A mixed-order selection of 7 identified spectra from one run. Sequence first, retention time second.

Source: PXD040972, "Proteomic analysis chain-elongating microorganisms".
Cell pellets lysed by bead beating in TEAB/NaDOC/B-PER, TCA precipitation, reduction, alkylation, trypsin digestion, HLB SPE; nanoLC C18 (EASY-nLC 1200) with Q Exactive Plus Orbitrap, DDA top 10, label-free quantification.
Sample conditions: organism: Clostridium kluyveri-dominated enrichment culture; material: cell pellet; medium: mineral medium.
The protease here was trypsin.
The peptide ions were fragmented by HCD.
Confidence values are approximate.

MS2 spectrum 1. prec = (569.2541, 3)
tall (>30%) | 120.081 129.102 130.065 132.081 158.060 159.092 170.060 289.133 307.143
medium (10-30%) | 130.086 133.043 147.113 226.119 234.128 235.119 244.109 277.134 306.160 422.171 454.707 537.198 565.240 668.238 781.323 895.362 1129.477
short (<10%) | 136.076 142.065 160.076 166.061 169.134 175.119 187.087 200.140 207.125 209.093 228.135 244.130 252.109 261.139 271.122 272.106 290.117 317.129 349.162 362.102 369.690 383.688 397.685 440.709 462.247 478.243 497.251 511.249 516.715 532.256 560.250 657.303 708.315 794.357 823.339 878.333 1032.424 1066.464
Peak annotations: 120.08 -> immonium F, 129.10 -> y1-H2O, 130.09 -> y1-NH3, 133.04 -> immonium C(cam), 147.11 -> y1, 159.09 -> immonium W, 200.14 -> int(NL-CO), 207.13 -> int(PH-CO), 228.14 -> int(NL), 235.12 -> int(PH), 244.13 -> int(DK), 252.11 -> int(HN), 289.13 -> y2-H2O, 290.12 -> y2-NH3, 306.16 -> a2, 307.14 -> y2, 349.16 -> int(PHN), 362.10 -> int(MDD), 397.69 -> b6-NH3^2, 422.17 -> y3, 454.71 -> b7-NH3^2, 462.25 -> int(PHNL), 478.24 -> int(DKPH), 511.25 -> b8-NH3^2, 516.72 -> y8^2, 537.20 -> y4, 560.25 -> b4-NH3, 565.24 -> y9^2, 657.30 -> b5-NH3, 668.24 -> y5, 708.32 -> int(PHNLMD), 781.32 -> y6, 794.36 -> b6-NH3, 878.33 -> y7-NH3, 895.36 -> y7, 1032.42 -> y8, 1129.48 -> y9
Best candidate: WFDKPHNLMDDC[Carbamidomethyl]K (confidence 99%)
Elution time: 54.0 minutes

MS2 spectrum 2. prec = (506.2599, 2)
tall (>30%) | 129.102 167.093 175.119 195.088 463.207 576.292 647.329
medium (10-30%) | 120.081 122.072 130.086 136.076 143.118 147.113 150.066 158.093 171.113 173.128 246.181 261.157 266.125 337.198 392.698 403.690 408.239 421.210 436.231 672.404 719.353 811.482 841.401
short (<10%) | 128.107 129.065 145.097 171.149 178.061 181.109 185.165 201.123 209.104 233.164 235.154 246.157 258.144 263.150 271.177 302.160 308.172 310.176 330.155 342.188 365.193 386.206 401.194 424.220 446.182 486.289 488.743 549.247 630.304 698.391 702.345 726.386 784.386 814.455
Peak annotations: 143.12 -> a2, 158.09 -> y1-NH3, 171.11 -> b2, 175.12 -> y1, 246.16 -> y2, 266.13 -> int(GHA), 308.17 -> int(LGH), 337.20 -> a4, 365.19 -> b4, 392.70 -> y7^2, 421.21 -> y8^2, 436.23 -> b5, 446.18 -> y4-NH3, 463.21 -> y4, 576.29 -> y5, 630.30 -> y6-NH3, 647.33 -> y6, 784.39 -> y7, 841.40 -> y8
Best candidate: GLGHAIGC[Carbamidomethyl]AR (confidence 99%)
Elution time: 13.9 minutes

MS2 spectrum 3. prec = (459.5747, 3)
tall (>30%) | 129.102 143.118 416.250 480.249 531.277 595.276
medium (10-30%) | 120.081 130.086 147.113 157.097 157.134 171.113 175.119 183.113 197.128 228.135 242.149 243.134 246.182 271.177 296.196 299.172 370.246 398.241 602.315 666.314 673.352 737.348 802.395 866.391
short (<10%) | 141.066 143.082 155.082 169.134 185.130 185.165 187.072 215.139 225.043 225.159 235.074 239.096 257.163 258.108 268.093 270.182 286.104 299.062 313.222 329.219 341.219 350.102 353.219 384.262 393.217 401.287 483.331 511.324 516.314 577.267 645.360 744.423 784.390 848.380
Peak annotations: 129.10 -> y1-H2O, 130.09 -> y1-NH3, 143.12 -> a2, 147.11 -> y1, 171.11 -> b2, 228.14 -> int(VGA), 242.15 -> int(GAI), 246.18 -> y2, 258.11 -> int(AAD), 270.18 -> b3, 329.22 -> y3-CH4SO, 341.22 -> int(LVGA), 350.10 -> int(DSM[Oxidation]), 370.25 -> a5, 393.22 -> y3, 398.24 -> b5, 416.25 -> y4-CH4SO, 480.25 -> y4, 483.33 -> a6, 511.32 -> b6, 531.28 -> y5-CH4SO, 577.27 -> y5-H2O, 595.28 -> y5, 602.32 -> y6-CH4SO, 666.31 -> y6, 673.35 -> y7-CH4SO, 737.35 -> y7, 802.40 -> y8-CH4SO, 848.38 -> y8-H2O, 866.39 -> y8
Best candidate: GLVGAIEAADSM[Oxidation]VK (confidence 99%)
Elution time: 82.6 minutes

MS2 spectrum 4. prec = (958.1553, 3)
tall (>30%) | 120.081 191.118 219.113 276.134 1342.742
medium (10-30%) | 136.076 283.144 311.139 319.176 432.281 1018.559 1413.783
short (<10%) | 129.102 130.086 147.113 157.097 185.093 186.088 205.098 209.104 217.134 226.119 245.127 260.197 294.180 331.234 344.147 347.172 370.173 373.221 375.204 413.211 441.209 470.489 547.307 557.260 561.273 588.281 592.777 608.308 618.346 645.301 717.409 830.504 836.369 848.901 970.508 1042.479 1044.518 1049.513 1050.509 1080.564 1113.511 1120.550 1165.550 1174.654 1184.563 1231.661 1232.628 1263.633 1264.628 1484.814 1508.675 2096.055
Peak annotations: 120.08 -> immonium F, 129.10 -> y1-H2O, 130.09 -> y1-NH3, 147.11 -> y1, 157.10 -> int(GV), 185.09 -> int(PS), 186.09 -> int(GQ), 191.12 -> a2, 205.10 -> int(FG), 209.10 -> int(HA), 219.11 -> b2, 226.12 -> int(GAP), 260.20 -> y2, 276.13 -> b3, 319.18 -> a4, 331.23 -> y3, 347.17 -> b4, 370.17 -> int(PSGQ), 432.28 -> y4, 441.21 -> int(PSGQA), 547.31 -> y5, 588.28 -> b7, 618.35 -> y6, 717.41 -> y7, 830.50 -> y8, 1018.56 -> y10, 1174.65 -> y12, 1342.74 -> y14, 1413.78 -> y15, 1484.81 -> y16
Best candidate: AFGAPSGQAFGIM[Oxidation]HAAPAGVGMIVADTALK (confidence 98%)
Elution time: 107.7 minutes

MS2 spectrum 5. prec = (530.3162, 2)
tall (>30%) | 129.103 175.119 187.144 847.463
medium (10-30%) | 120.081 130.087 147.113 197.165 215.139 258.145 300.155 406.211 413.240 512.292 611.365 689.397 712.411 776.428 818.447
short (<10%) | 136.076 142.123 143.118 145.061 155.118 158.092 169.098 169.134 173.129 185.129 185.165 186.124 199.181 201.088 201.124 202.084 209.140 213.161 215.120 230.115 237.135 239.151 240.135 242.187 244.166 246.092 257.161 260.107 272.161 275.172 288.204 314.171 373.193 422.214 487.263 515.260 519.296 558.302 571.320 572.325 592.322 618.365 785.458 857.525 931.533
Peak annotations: 129.10 -> y1-H2O, 130.09 -> y1-NH3, 147.11 -> y1, 242.19 -> b2, 257.16 -> y2-H2O, 258.15 -> y2-NH3, 275.17 -> y2, 406.21 -> y3, 519.30 -> y4, 618.37 -> y5, 785.46 -> b7, 818.45 -> y7, 931.53 -> y8
Best candidate: KIAEVLMQK (confidence 99%)
Elution time: 27.5 minutes

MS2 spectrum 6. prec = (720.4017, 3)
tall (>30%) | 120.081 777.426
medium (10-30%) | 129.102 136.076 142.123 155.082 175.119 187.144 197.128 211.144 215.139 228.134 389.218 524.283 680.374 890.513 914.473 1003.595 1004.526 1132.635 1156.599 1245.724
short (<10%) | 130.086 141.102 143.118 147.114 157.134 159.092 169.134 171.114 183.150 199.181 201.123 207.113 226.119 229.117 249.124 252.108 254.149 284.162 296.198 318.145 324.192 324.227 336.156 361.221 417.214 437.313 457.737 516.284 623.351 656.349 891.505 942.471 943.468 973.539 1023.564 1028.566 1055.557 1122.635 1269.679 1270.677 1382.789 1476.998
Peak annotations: 120.08 -> immonium F, 136.08 -> immonium Y, 155.08 -> int(PG), 175.12 -> y1, 183.15 -> int(LP-CO), 187.14 -> a2, 197.13 -> b2-H2O, 211.14 -> int(LP), 215.14 -> b2, 228.13 -> int(IN), 249.12 -> int(FT), 252.11 -> int(NH), 254.15 -> int(PGV), 284.16 -> b3-H2O, 318.15 -> int(TSF-H2O), 324.23 -> int(LLP), 336.16 -> int(TSF), 361.22 -> y3, 389.22 -> y7^2, 417.21 -> int(PGVY), 457.74 -> b8^2, 516.28 -> int(PGVYV), 524.28 -> y4, 623.35 -> y5, 680.37 -> y6, 777.43 -> b7, 890.51 -> y8, 914.47 -> b8, 1003.60 -> y9, 1023.56 -> y18^2, 1132.64 -> y10, 1156.60 -> b10, 1245.72 -> y11, 1269.68 -> b11, 1270.68 -> b11 isotope, 1382.79 -> b12
Best candidate: ITSFTINHLELLPGVYVSR (confidence 99%)
Elution time: 109.6 minutes

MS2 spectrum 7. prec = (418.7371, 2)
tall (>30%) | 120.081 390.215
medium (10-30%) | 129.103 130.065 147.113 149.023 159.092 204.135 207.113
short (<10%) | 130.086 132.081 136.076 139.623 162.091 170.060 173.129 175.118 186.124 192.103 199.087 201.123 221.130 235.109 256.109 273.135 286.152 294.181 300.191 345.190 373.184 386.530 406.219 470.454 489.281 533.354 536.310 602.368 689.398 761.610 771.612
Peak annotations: 120.08 -> immonium F, 129.10 -> y1-H2O, 130.09 -> y1-NH3, 147.11 -> y1, 159.09 -> immonium W, 173.13 -> int(SI-CO), 186.12 -> y2-H2O, 201.12 -> int(SI), 204.14 -> y2, 207.11 -> a2, 235.11 -> b2, 300.19 -> int(SIV), 373.18 -> y3-NH3, 390.22 -> y3, 489.28 -> y4, 602.37 -> y5, 689.40 -> y6
Best candidate: FSIVWGK (confidence 99%)
Elution time: 74.4 minutes